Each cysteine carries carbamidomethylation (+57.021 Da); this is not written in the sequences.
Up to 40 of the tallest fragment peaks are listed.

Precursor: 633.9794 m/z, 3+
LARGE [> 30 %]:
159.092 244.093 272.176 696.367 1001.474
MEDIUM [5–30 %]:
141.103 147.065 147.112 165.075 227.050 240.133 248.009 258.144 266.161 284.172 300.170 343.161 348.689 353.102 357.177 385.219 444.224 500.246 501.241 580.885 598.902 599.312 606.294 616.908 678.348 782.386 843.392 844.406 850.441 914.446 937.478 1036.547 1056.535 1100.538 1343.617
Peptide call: GSIWIDQVSAM(+15.99)PVDTHK [0.99]
Theoretical neutral mass: 1898.9196 Da; Neutral mass: 1898.916 Da
Fragment matches:
147.112  y1+
159.092  W immonium
240.133  b3-H2O+
244.093  DQ internal
258.144  b3+
266.161  y2-H2O+
272.176  IW-CO internal
284.172  y2+
300.170  IW internal
343.161  DQV internal
348.689  y6++
357.177  IDQ internal
385.219  y3+
444.224  b4+
500.246  y4+
501.241  y9++
599.312  y5+
606.294  y11-NH3++
678.348  y6-H2O+
696.367  y6+
782.386  b7-H2O+
843.392  y7+
850.441  y8-CH4SO+
914.446  y8+
937.478  y9-CH4SO+
1001.474  y9+
1036.547  y10-CH4SO+
1100.538  y10+
1343.617  y12+

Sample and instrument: Sample details: organism: Arabidopsis thaliana; strain: Columbia; material: native 2D gel piece of submerged culture medium; genotype: wild type; medium: B5 liquid medium with 1% sucrose; extract: in-gel Lys-C/trypsin digest. Enzyme used for proteolysis: trypsin. Fragmentation: HCD; instrument: Q Exactive.